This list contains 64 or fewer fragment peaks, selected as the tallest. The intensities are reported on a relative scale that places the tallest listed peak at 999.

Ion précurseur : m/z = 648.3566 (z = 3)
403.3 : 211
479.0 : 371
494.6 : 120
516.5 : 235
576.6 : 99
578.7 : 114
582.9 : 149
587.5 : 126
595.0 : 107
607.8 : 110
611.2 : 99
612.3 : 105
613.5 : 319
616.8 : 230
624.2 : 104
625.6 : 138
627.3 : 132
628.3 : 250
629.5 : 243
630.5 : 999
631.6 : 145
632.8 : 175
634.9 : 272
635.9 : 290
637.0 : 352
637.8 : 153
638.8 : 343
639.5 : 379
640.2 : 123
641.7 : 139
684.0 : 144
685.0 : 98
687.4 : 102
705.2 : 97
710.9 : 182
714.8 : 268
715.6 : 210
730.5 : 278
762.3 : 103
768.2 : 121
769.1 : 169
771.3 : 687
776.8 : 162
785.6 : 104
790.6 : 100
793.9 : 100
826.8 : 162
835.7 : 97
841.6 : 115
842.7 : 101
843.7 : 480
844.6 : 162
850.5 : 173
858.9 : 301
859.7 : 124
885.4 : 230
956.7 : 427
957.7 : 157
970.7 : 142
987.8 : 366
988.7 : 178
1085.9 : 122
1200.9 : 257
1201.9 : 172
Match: LLDLQM[Oxidation]LIEDLNLEVR
How sure: 99%
Formula: C85H147N21O28S | Precursor error: +1.8 ppm | Matched intensity: 47% | Bonds covered: 9 of 15 | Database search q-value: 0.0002 | Observed mass: 1942.048 Da | Order not fixed by the main ion series: D3-M6, E9-L11
Peak labels: y3+ +EVR (403.3), y4+ +L (516.5), y5+ +N (630.5), y8+ +EDL (987.8), y8++ (494.6), y10++ +LI (607.8), y14++ (858.9), b6+ (730.5), b7+ +L (843.7), b8+ +I (956.7), b8++ (479.0), b12++ (714.8), b13++ +L (771.3), b14++ +E (835.7), b15++ +V (885.4), y5-NH3+ (613.5), y7-NH3+ (841.6), y5+ M+1 (631.6), b7+ M+1 (844.6), b8+ M+1 (957.7), y8+ M+1 (988.7)

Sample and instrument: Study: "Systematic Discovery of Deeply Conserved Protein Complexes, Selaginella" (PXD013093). Species sampled: Selaginella moellendorffii. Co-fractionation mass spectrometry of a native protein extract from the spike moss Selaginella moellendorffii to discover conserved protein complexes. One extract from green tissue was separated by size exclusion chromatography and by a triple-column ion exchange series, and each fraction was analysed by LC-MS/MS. Peptides were produced with trypsin as the protease. The spectra were recorded on Orbitrap Fusion Lumos. Fragment m/z values are accurate only to about 0.5.